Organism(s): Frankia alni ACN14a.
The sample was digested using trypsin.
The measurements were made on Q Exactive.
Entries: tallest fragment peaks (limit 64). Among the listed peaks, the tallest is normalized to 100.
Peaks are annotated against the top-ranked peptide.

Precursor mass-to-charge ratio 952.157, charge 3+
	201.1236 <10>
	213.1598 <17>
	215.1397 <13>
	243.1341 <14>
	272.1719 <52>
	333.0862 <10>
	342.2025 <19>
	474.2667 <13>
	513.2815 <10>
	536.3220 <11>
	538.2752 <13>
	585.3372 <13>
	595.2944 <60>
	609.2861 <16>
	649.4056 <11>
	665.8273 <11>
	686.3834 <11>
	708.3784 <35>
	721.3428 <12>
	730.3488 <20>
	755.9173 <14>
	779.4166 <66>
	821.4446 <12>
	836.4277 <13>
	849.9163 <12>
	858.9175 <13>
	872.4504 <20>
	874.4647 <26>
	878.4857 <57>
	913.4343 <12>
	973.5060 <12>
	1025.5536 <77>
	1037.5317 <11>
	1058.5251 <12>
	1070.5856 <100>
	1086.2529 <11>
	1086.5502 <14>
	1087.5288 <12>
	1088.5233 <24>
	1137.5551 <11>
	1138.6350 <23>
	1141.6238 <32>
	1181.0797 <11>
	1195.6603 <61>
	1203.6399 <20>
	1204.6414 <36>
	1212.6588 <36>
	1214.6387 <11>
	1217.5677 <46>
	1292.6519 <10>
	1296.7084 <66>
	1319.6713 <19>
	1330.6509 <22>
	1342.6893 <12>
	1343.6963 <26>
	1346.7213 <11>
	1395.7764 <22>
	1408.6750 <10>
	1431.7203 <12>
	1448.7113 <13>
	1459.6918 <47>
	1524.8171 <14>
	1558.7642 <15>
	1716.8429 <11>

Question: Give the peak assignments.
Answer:
y2 272.17
y4 538.28
y5 595.29
y6 708.38
y7 779.42
y8 878.49
y9 1025.55
y9 2+ 513.28
y10 1138.64
y11 1195.66
y12 1296.71
y13 1395.78
y14 1524.82
b5 585.34
b6 686.38
b8 872.45
b10 1088.52
b11 1217.57
b11 2+ 609.29
b12 1330.65
b12 2+ 665.83
b13 1459.69
b13 2+ 730.35
b14 1558.76
b16 1716.84
b16 2+ 858.92
b13-H2O 2+ 721.34
b16-H2O 2+ 849.92
TV internal 201.12
EL-CO internal 215.14
EL internal 243.13
LEV internal 342.20

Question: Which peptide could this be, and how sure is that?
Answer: LRDTVTGETDELEVTGLFVAIGHEPR - 99%

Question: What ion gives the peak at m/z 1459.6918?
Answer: m/z 1459.6918 is identified as b13, representing the first 13 residues (LRDTVTGETDELE), charge 1+.

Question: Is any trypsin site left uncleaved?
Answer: 1, after R2.

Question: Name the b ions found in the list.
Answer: b5, b6, b8, b10, b11, b12, b13, b14 and b16.